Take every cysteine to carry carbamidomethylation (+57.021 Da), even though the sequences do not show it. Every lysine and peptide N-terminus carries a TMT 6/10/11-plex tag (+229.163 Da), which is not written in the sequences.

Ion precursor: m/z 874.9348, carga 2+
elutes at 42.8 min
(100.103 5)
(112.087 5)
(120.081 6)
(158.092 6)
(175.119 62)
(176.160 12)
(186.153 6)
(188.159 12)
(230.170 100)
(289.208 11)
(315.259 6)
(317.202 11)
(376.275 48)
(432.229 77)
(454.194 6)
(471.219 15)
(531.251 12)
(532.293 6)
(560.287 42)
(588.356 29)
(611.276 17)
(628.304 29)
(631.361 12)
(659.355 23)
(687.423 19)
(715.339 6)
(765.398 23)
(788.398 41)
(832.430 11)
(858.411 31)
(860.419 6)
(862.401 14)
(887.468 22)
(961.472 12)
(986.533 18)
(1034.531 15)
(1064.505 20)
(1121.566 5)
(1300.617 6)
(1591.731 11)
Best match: SDQVEVFSPPGSDR
Posterior probability: 0.99
Calculated mass: 1747.8580 Da
Explained intensity: 67%
Backbone bonds with an ion: 10 of 13
Taxon: Mus musculus
Cleavage: one end was not made by the enzyme
Residues whose order the peaks leave open: P10-D13
Fragment ions:
- 112.087: immonium R-NH3
- 120.081: immonium F
- 158.092: y1-NH3
- 175.119: y1
- 230.170: whole tag
- 289.208: a1
- 317.202: b1
- 432.229: b2
- 454.194: int PPGSD
- 531.251: y5
- 532.293: a3
- 560.287: b3
- 611.276: y6-NH3
- 628.304: y6
- 631.361: a4
- 659.355: b4
- 715.339: y7
- 788.398: b5
- 862.401: y8
- 887.468: b6
- 961.472: y9
- 1034.531: b7
- 1121.566: b8
- 1300.617: y12-NH3

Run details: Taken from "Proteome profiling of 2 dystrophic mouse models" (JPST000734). Sample organism: Mus musculus. Conditions of this sample: strain: C57BL/6 background; material: tibialis anterior muscle; health: mixed: healthy and Duchenne muscular dystrophy models; time: 16 weeks of age; multiplexed genotypes: wild type, mdx, mdx52 (3 mice each); fraction: IEF fraction 12. Cleavage enzyme: trypsin. Spectra were recorded on Q Exactive using HCD fragmentation.